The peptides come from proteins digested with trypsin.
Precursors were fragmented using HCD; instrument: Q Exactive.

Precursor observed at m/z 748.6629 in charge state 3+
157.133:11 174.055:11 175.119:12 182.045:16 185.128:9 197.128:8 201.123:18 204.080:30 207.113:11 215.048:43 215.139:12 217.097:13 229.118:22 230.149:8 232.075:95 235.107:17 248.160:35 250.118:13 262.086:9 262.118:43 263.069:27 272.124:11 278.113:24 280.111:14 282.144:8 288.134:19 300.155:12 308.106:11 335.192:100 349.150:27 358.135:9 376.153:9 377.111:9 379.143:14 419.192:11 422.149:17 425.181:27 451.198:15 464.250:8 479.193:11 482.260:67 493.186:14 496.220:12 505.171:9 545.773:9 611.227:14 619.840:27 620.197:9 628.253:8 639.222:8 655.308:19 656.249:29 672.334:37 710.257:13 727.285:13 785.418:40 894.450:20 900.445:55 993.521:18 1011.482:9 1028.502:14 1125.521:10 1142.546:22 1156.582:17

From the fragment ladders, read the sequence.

The precursor ion (m/z 748.6629, charge 3+) has a neutral mass of 2242.967 Da.

Here is the y series, read from the C-terminus and starting from water plus a proton (19.018):
y2 248.160: +229.142 = a gap (could be K + T, in either order)
y3 335.192: +87.032 = S
y4 482.260: +147.068 = F
y5 672.334: +190.074 = W(+3.99)
y6 785.418: +113.084 = L/I
y7 900.445: +115.027 = D
y8 1028.502: +128.057 = Q
y9 1142.546: +114.044 = N
From the final y ion to the whole peptide (MH+): 1101.43 = a gap, not read here

In the b series, reading runs from the N-terminus and begins at a proton (1.007):
b2 232.075: +231.068 = a gap (could be A + C(+57.02), in either order)
b3 379.143: +147.068 = F
b4 493.186: +114.043 = N
b5 656.249: +163.063 = Y
b6 727.285: +71.036 = A

Between the cleavages of b 727.285 and y 1142.546, by the precursor mass: 375.15 = a gap, not read here

From these steps alone: [231.068 Da]FNYA[375.15 Da]NQDLW(+3.99)FS[229.142 Da]. Any L could be I.

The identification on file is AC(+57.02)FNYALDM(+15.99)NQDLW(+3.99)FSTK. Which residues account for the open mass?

231.068 = AC(+57.02) (calculated 231.068)
375.15 = LDM(+15.99) (calculated 375.146)
229.142 = TK (calculated 229.143)
Whole peptide: calculated 2242.966 Da, measured 2242.967.

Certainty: 90%
Peak labels: 157.13 int AL-CO, 185.13 int AL, 201.12 int LD-CO, 204.08 a2+, 207.11 int YA-CO, 229.12 int LD, 230.15 y2-H2O+, 232.08 b2+, 235.11 int YA, 248.16 y2+, 250.12 int NY-CO, 262.09 int M(+15.99)N, 262.12 int FN, 263.07 int DM(+15.99), 278.11 int NY, 280.11 int C(+57.02)F-CO, 300.16 int ALD, 308.11 int C(+57.02)F, 335.19 y3+, 349.15 int NYA, 358.14 int NQD, 376.15 int LDM(+15.99), 377.11 int DM(+15.99)N, 379.14 b3+, 419.19 int DLW(+3.99), 422.15 int C(+57.02)FN, 425.18 int FNY, 464.25 y4-H2O+, 482.26 y4+, 493.19 b4+, 496.22 int FNYA, 505.17 int DM(+15.99)NQ, 628.25 a5+, 639.22 b5-NH3+, 655.31 y5-NH3+, 656.25 b5+, 672.33 y5+, 710.26 b6-NH3+, 727.29 b6+, 785.42 y6+, 900.45 y7+, 1011.48 y8-NH3+, 1028.50 y8+, 1125.52 y9-NH3+, 1142.55 y9+